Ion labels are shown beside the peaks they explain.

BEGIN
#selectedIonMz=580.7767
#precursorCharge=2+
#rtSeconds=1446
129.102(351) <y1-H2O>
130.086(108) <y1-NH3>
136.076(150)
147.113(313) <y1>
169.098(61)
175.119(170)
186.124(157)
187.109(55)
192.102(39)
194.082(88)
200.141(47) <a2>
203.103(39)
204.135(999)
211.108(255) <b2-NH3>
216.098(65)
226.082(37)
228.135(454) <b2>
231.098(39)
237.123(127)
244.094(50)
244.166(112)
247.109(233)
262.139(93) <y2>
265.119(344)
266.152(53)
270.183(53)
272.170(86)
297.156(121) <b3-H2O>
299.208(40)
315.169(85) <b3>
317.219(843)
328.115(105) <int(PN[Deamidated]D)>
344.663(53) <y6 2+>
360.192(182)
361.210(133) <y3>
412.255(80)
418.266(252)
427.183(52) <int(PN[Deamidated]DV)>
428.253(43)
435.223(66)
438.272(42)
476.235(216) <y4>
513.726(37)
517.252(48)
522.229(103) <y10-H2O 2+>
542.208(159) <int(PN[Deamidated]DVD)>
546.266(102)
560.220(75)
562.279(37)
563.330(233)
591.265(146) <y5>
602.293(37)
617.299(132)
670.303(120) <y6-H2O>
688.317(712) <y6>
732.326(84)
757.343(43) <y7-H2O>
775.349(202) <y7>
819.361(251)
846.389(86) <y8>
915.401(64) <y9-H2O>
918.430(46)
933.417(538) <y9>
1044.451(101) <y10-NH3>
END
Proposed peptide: VQSASPN[Deamidated]DVDK
Estimated confidence: 99%
PTMs: deamidation on N7; Calculated mass: 1159.5357 Da; Explained intensity: 45%; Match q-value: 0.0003; Organism: Bombyx mori; Measured neutral mass: 1159.539 Da; Order not shown by the fragments: V1-Q2

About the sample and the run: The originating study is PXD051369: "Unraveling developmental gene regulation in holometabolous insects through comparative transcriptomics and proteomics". The sample was prepared from Bombyx mori. Sample conditions: material: whole animal; time: pupa, day 3 post-pupation; stage: pupa. Protease used: trypsin. Instrument: Orbitrap Exploris 480 (fragmentation by HCD).